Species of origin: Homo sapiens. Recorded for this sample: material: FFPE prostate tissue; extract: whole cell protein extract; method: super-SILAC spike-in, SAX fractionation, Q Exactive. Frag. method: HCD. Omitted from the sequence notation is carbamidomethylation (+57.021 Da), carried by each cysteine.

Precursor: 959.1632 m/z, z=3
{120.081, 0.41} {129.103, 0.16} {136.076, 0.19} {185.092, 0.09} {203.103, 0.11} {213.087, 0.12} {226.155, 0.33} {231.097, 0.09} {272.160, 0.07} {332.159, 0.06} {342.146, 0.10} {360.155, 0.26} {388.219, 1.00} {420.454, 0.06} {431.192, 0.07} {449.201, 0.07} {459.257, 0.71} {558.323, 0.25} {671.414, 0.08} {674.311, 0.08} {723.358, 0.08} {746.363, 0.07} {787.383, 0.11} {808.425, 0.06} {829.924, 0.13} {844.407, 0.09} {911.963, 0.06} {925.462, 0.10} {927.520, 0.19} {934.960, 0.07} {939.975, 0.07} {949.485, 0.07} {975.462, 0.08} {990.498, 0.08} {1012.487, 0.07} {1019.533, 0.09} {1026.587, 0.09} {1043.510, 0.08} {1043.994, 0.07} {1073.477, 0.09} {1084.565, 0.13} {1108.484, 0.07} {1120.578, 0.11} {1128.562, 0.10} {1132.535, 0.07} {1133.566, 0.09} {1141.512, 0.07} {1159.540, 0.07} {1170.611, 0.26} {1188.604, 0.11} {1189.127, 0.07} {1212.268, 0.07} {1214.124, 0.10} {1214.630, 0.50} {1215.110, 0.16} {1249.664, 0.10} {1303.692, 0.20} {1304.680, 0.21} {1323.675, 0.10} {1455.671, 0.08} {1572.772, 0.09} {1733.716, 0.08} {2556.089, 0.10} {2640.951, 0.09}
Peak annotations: 388.219: y4; 459.257: y5 +A; 558.323: y6 +V; 671.414: y7 +I; 927.520: y9 +QQ; 1026.587: y10 +V; 1303.692: y12 +NY; 1084.565: y20^2; 1170.611: y22^2 +TA; 1214.124: y23^2 +S; 1249.664: y24^2 +A; 231.097: b2 +ET; 449.201: b4 +FA; 1572.772: b15; 911.963: y17-NH3^2; 213.087: b2-H2O; 360.155: b3-H2O; 431.192: b4-H2O; 1455.671: b14-H2O; 203.103: a2; 226.155: internal PK; 120.081: immonium F; 136.076: immonium Y
Candidate peptides: {"ETFASTASQLHSNVVNYVQQIVAPKGS": 0.90}
PTMs: none; Chemical formula: C126H199N35O42; Theoretical neutral mass: 2874.4512 Da; Bonds covered: 12 of 26; Protein: Aminopeptidase B (RNPEP, Q9H4A4); Protein positions: 624-650; Neutral mass: 2874.468 Da